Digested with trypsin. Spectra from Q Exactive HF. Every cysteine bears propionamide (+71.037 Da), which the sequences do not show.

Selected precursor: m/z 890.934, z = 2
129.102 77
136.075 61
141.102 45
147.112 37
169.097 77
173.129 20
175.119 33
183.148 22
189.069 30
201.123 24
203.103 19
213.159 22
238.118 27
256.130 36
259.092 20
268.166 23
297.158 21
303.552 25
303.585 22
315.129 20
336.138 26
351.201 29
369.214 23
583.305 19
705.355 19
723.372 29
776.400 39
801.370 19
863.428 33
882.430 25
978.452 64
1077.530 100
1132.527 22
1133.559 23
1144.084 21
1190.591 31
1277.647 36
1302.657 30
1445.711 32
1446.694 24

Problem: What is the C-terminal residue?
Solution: Lysine, symbol K.

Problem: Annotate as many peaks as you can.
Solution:
147.112	y1
705.355	y6
776.400	y7
863.428	y8
978.452	y9
1077.530	y10
1190.591	y11
1277.647	y12
1445.711	y14
723.372	y14²⁺
189.069	b2
336.138	b3
129.102	y1-H2O
882.430	prec-NH3²⁺
238.118	PAS-H2O internal
256.130	PAS internal
315.129	AEN internal
369.214	PASI internal
583.305	PASIVD internal

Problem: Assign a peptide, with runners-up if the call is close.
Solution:
#1 MGFPASIVDSAAENMIK: 99%

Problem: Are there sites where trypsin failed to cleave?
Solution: Count: 0.

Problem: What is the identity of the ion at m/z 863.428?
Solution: You are looking at y8 at m/z 863.428, which corresponds to the last 8 residues (SAAENMIK), charge 1+.